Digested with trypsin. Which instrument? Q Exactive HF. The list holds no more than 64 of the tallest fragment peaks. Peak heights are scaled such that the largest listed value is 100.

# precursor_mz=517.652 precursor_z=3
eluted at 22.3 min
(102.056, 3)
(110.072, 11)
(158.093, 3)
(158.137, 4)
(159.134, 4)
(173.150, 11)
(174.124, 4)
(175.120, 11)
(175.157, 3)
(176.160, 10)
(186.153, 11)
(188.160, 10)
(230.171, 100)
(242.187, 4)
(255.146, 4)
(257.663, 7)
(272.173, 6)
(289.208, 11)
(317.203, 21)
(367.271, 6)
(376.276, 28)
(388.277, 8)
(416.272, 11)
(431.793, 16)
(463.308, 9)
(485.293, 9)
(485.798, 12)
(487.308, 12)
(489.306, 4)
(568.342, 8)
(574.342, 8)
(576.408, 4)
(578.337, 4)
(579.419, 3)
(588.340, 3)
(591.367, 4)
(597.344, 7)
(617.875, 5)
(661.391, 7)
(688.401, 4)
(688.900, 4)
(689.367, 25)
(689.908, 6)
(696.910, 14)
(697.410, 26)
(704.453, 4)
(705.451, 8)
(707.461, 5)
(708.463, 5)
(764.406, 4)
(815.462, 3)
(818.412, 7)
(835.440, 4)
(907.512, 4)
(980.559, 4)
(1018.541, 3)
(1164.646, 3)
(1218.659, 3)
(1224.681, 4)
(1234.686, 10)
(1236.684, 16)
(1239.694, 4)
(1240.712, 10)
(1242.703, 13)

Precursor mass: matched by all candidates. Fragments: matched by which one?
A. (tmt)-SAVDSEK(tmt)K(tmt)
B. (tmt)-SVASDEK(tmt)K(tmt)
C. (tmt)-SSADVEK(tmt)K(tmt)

B - (tmt)-SVASDEK(tmt)K(tmt).

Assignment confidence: near certain, 99%
Peak annotations:
102.056	immonium E
230.171	intact tag
289.208	a(1)
317.203	b(1)
367.271	y(2)++
376.276	y(1)
388.277	a(2)
416.272	b(2)
431.793	y(3)++
487.308	b(3)
489.306	y(4)++
568.342	y(6)++
574.342	b(4)
588.340	b(7)++
617.875	y(7)++
689.367	b(5)
818.412	b(6)